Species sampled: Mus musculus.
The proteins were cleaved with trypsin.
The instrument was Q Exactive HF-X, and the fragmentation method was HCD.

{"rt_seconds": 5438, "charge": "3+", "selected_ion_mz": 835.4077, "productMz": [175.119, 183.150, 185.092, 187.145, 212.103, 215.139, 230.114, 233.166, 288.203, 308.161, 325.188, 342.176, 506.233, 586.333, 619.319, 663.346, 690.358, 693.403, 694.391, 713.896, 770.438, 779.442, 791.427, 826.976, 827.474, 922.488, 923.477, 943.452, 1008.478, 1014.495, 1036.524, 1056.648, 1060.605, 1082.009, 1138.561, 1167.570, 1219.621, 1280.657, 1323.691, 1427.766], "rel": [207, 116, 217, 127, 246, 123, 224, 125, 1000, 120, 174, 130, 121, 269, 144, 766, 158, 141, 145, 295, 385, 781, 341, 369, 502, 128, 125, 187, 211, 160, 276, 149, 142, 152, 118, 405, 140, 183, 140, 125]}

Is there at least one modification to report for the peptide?
Modifications to report: none.

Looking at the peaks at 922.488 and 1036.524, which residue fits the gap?
The difference is 114.036, which corresponds to asparagine (N), residue mass 114.043.

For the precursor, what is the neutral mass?
The calculation (m/z − 1.00728) × 3 returns 2503.201 Da.

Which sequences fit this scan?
{"QTLFEDSFQQIMNMKPYDLR": "very likely, 90%"}

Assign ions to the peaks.
175.119 y1, 288.203 y2, 663.346 y5, 922.488 y7, 1036.524 y8, 1167.570 y9, 1280.657 y10, 943.452 y15^2+, 230.114 b2, 212.103 b2-18, 325.188 b3-18, 187.145 internal TL-28, 215.139 internal TL

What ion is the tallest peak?
m/z 288.203 represents y2, namely the last 2 residues (LR), charge 1+.

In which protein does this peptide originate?
NEDD4-like E3 ubiquitin-protein ligase WWP2 (Wwp2, Q9DBH0), residues 522 to 541.